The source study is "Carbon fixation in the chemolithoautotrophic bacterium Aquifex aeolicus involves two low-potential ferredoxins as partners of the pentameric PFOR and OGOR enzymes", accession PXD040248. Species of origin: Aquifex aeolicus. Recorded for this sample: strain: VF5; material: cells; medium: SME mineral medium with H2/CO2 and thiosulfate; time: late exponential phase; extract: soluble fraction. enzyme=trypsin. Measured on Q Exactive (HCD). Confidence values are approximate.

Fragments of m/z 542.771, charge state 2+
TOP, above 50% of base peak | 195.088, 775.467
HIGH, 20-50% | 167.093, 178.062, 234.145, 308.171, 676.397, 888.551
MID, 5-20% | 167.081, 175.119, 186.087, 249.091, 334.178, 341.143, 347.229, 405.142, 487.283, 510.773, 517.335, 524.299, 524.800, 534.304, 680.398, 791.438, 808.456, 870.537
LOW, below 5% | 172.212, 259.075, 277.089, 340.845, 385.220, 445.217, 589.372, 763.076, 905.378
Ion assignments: y2 234.145, a2 249.091, b2-H2O 259.075, b2 277.089, b3-CH4SO 341.143, y3 347.229, b3 405.142, prec-CH4SO²⁺ 510.773, y5 517.335, y6 680.398, y7 808.456
Top candidate: M[Oxidation]EQYGIISK
P(correct): 0.99
Alternative assignments: n/a
Mods: oxidation on M1
Intensity explained: 20%
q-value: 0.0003
Observed mass: 1083.527 Da
Residues whose order the peaks leave open: M1-E2, G5-I6, S8-K9
Further peaks fit a co-eluting peptide: GHIVSSTLIR, 2+, precursor 541.82. Ions: y1 175.119, b2 195.088, b3 308.171, y6 676.397, y7 775.467, y8 888.551